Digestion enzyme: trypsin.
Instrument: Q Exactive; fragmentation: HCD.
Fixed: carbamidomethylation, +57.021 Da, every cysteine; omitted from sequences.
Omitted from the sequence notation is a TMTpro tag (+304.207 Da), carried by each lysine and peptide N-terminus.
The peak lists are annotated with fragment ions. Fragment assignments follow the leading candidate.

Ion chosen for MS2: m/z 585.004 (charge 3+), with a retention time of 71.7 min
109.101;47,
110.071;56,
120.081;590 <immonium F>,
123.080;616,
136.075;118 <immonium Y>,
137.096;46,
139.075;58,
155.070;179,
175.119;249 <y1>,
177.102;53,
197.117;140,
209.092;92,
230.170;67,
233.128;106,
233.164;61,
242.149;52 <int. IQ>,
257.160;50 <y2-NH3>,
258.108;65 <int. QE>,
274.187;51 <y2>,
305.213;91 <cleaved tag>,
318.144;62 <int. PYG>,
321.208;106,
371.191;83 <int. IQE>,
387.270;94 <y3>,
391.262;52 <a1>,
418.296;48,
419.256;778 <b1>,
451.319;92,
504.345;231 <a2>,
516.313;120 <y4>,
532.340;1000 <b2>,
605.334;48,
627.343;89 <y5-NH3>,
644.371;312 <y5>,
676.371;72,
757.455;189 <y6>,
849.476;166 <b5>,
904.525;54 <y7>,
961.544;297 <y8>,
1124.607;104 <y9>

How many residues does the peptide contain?
Residues: 12.

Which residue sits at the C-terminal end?
The residue is arginine (R).

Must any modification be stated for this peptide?
None.

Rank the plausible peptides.
NLPYGFIQELVR
ID confidence: almost certain
Other candidates: nothing close

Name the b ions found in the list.
b1, b2 and b5.

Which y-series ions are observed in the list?
y1, y2, y3, y4, y5, y6, y7, y8 and y9.

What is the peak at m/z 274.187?
The ion observed at m/z 274.187 is y2. It represents the last 2 residues (VR), charge 1+.

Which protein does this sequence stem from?
Ubiquitin conjugation factor E4 B (UBE4B, O95155), residues 496 to 507.